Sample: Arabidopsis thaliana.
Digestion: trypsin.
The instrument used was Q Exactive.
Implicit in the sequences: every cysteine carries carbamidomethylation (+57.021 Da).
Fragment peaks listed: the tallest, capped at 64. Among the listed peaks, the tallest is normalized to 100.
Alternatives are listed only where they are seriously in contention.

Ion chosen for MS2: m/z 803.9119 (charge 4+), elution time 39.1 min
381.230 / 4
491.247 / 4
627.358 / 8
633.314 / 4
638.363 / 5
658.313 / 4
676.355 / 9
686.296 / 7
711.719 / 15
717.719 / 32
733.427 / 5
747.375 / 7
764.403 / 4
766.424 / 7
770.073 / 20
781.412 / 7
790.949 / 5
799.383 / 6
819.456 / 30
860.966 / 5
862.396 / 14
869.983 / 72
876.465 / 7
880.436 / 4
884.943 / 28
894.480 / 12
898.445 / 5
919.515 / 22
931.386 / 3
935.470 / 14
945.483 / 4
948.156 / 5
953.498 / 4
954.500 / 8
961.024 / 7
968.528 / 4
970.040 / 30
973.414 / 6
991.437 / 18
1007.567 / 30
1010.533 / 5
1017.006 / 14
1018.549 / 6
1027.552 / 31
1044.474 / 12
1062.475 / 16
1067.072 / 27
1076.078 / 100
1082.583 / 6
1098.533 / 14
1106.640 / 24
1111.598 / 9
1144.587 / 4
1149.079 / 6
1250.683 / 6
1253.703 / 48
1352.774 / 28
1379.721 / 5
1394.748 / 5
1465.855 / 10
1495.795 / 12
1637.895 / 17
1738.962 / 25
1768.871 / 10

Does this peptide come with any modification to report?
Nope.

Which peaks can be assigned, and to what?
381.230: y3
491.247: b4
627.358: y10^2
638.363: y5
658.313: b6-18
717.719: y19^3
733.427: y12^2
747.375: b7
766.424: y6
790.949: y13^2
819.456: y14^2
860.966: y15-18^2
862.396: b8
869.983: y15^2
876.465: y7-18
894.480: y7
919.515: y16^2
961.024: y17-18^2
970.040: y17^2
991.437: b9
1007.567: y8
1018.549: y18-18^2
1027.552: y18^2
1044.474: b10-18
1062.475: b10
1067.072: y19-18^2
1076.078: y19^2
1106.640: y9
1111.598: y20^2
1253.703: y10
1352.774: y11
1465.855: y12
1637.895: y14
1738.962: y15

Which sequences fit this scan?
* ITFEGQADEAPDTVTGDIVFVLQQKEHPK - 0.99

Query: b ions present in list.
b4, b7, b8, b9 and b10.

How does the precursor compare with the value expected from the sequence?
The theoretical m/z is 803.9082, which gives an error of +4.6 ppm.